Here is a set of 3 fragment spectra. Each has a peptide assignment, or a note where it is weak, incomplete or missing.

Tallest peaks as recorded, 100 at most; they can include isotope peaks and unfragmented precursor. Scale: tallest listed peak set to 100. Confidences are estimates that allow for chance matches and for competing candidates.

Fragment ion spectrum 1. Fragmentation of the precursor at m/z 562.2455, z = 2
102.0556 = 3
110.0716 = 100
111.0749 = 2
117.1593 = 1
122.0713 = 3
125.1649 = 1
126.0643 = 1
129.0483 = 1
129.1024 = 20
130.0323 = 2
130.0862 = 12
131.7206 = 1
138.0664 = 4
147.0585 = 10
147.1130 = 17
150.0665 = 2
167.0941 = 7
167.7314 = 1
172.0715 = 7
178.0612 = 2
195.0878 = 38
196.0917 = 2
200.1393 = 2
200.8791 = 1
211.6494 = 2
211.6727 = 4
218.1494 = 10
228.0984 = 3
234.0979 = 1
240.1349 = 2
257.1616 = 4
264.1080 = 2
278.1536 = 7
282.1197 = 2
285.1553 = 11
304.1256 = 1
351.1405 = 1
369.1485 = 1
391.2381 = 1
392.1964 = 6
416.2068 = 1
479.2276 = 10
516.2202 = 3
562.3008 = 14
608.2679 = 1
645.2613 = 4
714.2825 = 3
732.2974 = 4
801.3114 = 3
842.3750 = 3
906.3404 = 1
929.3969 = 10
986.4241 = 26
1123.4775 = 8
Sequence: HGSSFESC[+71.0371]AK
ID confidence: 90%
Interpreted peaks: 102.0556 -> imm(E), 110.0716 -> imm(H), 111.0749 -> imm(H) M+1, 129.1024 -> y1-18, 130.0862 -> y1-17, 147.1130 -> y1, 167.0941 -> a2, 195.0878 -> b2, 196.0917 -> b2 M+1, 200.1393 -> y2-18, 218.1494 -> y2, 264.1080 -> b3-18, 282.1197 -> b3, 351.1405 -> b4-18, 369.1485 -> b4, 392.1964 -> y3, 479.2276 -> y4, 516.2202 -> b5, 608.2679 -> y5, 645.2613 -> b6, 714.2825 -> b7-18, 732.2974 -> b7, 842.3750 -> y7, 906.3404 -> b8, 929.3969 -> y8, 986.4241 -> y9, 1123.4775 -> parent

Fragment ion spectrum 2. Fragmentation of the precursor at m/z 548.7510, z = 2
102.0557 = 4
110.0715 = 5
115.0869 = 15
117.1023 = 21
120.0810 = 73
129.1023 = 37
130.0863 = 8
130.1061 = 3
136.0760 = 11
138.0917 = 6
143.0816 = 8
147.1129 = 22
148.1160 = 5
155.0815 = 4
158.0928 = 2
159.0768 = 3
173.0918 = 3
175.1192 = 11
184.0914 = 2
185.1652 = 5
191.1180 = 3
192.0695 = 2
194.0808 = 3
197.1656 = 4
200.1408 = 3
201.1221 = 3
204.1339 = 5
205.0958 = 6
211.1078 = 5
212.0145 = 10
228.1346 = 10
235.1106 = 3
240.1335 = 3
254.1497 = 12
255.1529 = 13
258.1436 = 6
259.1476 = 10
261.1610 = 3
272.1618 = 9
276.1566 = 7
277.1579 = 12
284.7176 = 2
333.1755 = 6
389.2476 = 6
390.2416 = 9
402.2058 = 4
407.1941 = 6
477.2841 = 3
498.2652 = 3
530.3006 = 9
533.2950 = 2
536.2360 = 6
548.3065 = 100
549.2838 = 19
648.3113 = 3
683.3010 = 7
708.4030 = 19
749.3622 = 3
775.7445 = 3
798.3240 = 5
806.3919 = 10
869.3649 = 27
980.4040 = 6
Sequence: VQADFEN[-17.0265]YK
ID confidence: 75%
Interpreted peaks: 102.0557 -> imm(E), 120.0810 -> imm(F), 129.1023 -> y1-18, 130.0863 -> y1-17, 130.1061 -> y1-18 M+1, 136.0760 -> imm(Y), 147.1129 -> y1, 148.1160 -> y1 M+1, 200.1408 -> a2, 211.1078 -> b2-17, 228.1346 -> b2, 407.1941 -> y3, 536.2360 -> y4, 683.3010 -> y5, 798.3240 -> y6, 869.3649 -> y7, 980.4040 -> y8-17

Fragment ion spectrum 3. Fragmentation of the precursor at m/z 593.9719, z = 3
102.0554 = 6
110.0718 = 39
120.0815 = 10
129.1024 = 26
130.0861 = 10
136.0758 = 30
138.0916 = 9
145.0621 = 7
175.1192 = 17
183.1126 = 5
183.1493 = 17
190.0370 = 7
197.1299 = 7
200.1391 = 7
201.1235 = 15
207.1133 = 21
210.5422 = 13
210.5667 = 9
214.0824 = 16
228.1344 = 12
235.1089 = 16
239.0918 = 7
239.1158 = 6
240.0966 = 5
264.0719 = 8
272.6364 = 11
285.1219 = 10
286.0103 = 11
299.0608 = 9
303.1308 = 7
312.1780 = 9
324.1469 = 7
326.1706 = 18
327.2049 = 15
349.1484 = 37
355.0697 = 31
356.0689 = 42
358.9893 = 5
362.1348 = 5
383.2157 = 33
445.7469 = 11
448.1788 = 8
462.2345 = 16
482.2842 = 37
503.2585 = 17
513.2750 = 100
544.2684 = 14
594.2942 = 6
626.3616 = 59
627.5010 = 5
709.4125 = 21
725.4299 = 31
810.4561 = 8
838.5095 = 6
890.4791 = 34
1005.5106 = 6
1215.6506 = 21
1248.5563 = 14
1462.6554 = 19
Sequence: SGSAYVPIDPE[+14.0157]HPIQR
ID confidence: 35%
Interpreted peaks: 110.0718 -> imm(H), 136.0758 -> imm(Y), 145.0621 -> b2, 175.1192 -> y1, 214.0824 -> b3-18, 285.1219 -> b4-18, 303.1308 -> b4, 326.1706 -> internal-PID, 445.7469 -> y7^2, 448.1788 -> b5-18, 503.2585 -> y8^2, 890.4791 -> y7, 1005.5106 -> y8, 1215.6506 -> y10

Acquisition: Sample species: Bacillus subtilis subsp. subtilis str. 168. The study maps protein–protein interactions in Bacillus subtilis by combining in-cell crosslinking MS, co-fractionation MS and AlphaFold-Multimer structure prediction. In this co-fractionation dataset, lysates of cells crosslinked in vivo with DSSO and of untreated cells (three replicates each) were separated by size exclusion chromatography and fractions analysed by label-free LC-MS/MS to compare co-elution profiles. Peptides were generated by digestion with trypsin. MS instrument: Q Exactive.